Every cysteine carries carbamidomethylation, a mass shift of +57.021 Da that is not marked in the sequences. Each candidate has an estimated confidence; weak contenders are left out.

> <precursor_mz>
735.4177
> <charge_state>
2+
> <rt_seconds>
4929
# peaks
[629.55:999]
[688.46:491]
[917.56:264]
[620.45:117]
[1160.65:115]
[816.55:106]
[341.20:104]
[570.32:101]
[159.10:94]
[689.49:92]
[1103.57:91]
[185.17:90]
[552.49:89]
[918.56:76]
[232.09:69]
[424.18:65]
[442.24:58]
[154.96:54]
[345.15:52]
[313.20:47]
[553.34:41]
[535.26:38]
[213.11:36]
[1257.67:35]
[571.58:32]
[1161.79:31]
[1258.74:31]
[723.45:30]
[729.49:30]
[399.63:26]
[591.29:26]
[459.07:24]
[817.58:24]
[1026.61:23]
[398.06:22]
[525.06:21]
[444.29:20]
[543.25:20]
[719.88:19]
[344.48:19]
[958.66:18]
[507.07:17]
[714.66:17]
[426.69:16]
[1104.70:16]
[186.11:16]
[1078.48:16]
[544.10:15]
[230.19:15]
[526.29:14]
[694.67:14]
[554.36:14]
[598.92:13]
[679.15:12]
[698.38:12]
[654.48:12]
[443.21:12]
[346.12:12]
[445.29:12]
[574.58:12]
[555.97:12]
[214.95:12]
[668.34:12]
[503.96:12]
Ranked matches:
* LVPGWTQPFVIGR [almost certain]
Mods: none; Elemental formula: C71H108N18O16; Theoretical neutral mass: 1468.8191 Da; Protein's organism: Methylorubrum extorquens; Precursor neutral mass: 1468.821 Da; Residues whose order the peaks leave open: L1-V2, G12-R13
Labelled peaks: y2 232.09 | y3 345.15 | y4 444.29 | y5 591.29 | y6 688.46 | y7 816.55 | y8 917.56 | y9 1103.57 | y9++ 552.49 | y10 1160.65 | y11 1257.67 | y11++ 629.55 | b2 213.11 | b5 553.34 | b9 1026.61 | y11-H2O++ 620.45 | b5-H2O 535.26 | a2 185.17 | imm W 159.10 | b5 isotope 554.36 | y6 isotope 689.49 | y7 isotope 817.58 | y8 isotope 918.56 | y9 isotope 1104.70 | y10 isotope 1161.79 | y11 isotope 1258.74

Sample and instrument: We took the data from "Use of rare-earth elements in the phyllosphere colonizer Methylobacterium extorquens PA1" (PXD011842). The sample under study is from Methylorubrum extorquens PA1. The sample: strain: PA1; material: bacterial cells; setting: in planta (Arabidopsis thaliana phyllosphere). The enzyme used for digestion was trypsin. Which instrument and fragmentation? Orbitrap Fusion and HCD. Fragments were measured at unit resolution, so match them within 0.5 m/z.